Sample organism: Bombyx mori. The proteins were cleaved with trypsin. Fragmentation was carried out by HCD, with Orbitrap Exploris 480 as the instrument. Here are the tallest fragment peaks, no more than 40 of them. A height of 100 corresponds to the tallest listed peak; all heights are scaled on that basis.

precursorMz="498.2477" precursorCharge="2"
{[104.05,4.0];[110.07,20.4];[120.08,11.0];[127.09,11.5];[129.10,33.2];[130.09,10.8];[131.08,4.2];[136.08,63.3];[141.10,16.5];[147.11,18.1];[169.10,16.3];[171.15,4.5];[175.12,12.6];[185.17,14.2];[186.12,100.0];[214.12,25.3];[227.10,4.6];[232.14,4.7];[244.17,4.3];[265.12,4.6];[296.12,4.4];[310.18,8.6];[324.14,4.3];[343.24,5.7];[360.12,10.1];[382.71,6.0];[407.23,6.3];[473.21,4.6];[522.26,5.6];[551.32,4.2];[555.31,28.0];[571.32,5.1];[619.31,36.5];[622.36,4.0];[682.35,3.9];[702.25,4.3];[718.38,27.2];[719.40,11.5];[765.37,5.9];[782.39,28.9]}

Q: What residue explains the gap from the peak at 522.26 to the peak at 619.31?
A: The gap amounts to 97.05; the matching residue is proline (P) at residue mass 97.05.

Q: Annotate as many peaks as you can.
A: y1 = 147.11; y3 = 407.23; y4 = 522.26; y5 = 619.31; b2 = 214.12; y1-H2O = 129.10; y1-NH3 = 130.09; y3-CH4SO = 343.24; y5-CH4SO = 555.31; y6-CH4SO = 718.38; a2 = 186.12; int. PDM[+15.9949] = 360.12; int. PDM[+15.9949]L = 473.21; imm M = 104.05; imm Y = 136.08

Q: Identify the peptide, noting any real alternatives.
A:
1. NVYPDM[+15.9949]LK, probability 99%